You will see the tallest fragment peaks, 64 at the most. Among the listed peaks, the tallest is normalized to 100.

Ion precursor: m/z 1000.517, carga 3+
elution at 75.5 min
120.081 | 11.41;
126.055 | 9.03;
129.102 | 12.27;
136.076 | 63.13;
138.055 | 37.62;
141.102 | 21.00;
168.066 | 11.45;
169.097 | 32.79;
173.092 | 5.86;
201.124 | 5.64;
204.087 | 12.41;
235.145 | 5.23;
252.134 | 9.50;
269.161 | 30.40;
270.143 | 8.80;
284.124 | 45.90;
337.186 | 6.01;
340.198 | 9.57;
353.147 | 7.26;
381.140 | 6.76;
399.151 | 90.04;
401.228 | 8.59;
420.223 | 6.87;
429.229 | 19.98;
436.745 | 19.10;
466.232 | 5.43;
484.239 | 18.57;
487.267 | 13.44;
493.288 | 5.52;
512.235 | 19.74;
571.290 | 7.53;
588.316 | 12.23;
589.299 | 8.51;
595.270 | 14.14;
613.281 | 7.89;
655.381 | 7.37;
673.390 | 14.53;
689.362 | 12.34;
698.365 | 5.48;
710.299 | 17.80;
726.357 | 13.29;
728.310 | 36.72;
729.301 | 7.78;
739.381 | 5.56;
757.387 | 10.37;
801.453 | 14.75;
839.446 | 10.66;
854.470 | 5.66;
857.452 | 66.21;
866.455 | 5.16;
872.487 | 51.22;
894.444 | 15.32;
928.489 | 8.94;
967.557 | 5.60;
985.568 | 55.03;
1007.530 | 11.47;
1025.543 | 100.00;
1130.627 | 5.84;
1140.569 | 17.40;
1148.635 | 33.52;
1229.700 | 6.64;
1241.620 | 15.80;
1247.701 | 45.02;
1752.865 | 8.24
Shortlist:
1. KGSITSVQAIYVPADDLTDPAPATTFAHL, 0.99
Monoisotopic mass: 2998.5288 Da
Backbone bonds with an ion: 16 of 28
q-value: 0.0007
Observed mass: 2998.529 Da
Residues whose order the peaks leave open: K1-V7, P13-L17, P22-A23, H28-L29
Peaks accounted for:
- 269.16: y2
- 340.20: y3
- 487.27: y4
- 588.32: y5
- 689.36: y6
- 857.45: y8
- 429.23: y8++
- 928.49: y9
- 1025.54: y10
- 1140.57: y11
- 1241.62: y12
- 673.39: b7
- 801.45: b8
- 401.23: b8++
- 872.49: b9
- 436.75: b9++
- 985.57: b10
- 493.29: b10++
- 1148.64: b11
- 1247.70: b12
- 839.45: y8-H2O
- 420.22: y8-H2O++
- 1007.53: y10-H2O
- 726.36: y14-H2O++
- 169.10: b2-NH3
- 235.15: b5-H2O++
- 655.38: b7-H2O
- 854.47: b9-H2O
- 967.56: b10-H2O
- 1130.63: b11-H2O
- 1229.70: b12-H2O
- 173.09: internal-AT
- 201.12: internal-SI
- 284.12: internal-PAD
- 337.19: internal-PAPA
- 399.15: internal-PADD
- 512.24: internal-PADDL
- 589.30: internal-PATTFA
- 613.28: internal-PADDLT
- 120.08: imm F
- 136.08: imm Y

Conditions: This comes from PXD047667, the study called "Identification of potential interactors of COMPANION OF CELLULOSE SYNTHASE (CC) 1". The specimen is from Arabidopsis thaliana. Sample details: material: seedlings; time: 10 days growth; medium: liquid half-strength Murashige and Skoog with 1% sucrose; extract: microsomal fraction, anti-GFP immunoprecipitation. Digestion: trypsin. Spectra were acquired by HCD fragmentation; the instrument was Q Exactive HF.